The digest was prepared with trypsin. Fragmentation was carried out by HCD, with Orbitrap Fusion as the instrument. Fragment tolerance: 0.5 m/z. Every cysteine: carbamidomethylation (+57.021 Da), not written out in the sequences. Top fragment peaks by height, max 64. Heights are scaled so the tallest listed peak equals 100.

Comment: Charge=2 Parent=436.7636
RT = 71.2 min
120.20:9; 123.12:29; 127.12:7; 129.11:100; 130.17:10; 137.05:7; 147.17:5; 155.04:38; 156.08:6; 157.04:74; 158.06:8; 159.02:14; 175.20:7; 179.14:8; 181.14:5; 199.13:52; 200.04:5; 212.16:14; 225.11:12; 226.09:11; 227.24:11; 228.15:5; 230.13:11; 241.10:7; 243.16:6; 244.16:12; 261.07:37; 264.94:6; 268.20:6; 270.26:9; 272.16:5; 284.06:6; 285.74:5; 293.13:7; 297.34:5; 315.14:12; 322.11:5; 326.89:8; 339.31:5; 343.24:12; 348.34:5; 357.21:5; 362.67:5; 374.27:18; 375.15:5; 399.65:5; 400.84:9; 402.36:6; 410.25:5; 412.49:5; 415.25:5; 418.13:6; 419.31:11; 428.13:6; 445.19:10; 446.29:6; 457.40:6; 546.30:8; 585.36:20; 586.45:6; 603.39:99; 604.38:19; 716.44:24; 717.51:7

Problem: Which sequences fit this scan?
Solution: [Carbamyl]-LIGTALNK
Match probability: 85%
Alternatives: something unlisted 15%

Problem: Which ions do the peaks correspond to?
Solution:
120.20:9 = unassigned; 123.12:29 = unassigned; 127.12:7 = unassigned; 129.11:100 = a1+; 130.17:10 = unassigned; 137.05:7 = unassigned; 147.17:5 = y1+; 155.04:38 = unassigned; 156.08:6 = unassigned; 157.04:74 = b1+; 158.06:8 = unassigned; 159.02:14 = unassigned; 175.20:7 = unassigned; 179.14:8 = unassigned; 181.14:5 = unassigned; 199.13:52 = unassigned; 200.04:5 = unassigned; 212.16:14 = unassigned; 225.11:12 = unassigned; 226.09:11 = unassigned; 227.24:11 = unassigned; 228.15:5 = unassigned; 230.13:11 = unassigned; 241.10:7 = unassigned; 243.16:6 = y2-H2O+; 244.16:12 = y2-NH3+; 261.07:37 = y2+; 264.94:6 = unassigned; 268.20:6 = unassigned; 270.26:9 = b2+; 272.16:5 = unassigned; 284.06:6 = unassigned; 285.74:5 = unassigned; 293.13:7 = unassigned; 297.34:5 = unassigned; 315.14:12 = unassigned; 322.11:5 = unassigned; 326.89:8 = unassigned; 339.31:5 = unassigned; 343.24:12 = unassigned; 348.34:5 = unassigned; 357.21:5 = y3-NH3+; 362.67:5 = unassigned; 374.27:18 = y3+; 375.15:5 = y3+ 13C; 399.65:5 = unassigned; 400.84:9 = unassigned; 402.36:6 = unassigned; 410.25:5 = b4-H2O+; 412.49:5 = unassigned; 415.25:5 = unassigned; 418.13:6 = unassigned; 419.31:11 = unassigned; 428.13:6 = unassigned; 445.19:10 = y4+; 446.29:6 = unassigned; 457.40:6 = unassigned; 546.30:8 = y5+; 585.36:20 = y6-H2O+; 586.45:6 = unassigned; 603.39:99 = y6+; 604.38:19 = y6+ 13C; 716.44:24 = y7+; 717.51:7 = y7+ 13C

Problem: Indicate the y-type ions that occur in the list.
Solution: y1, y2, y3, y4, y5, y6 and y7.

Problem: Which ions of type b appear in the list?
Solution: b1 and b2.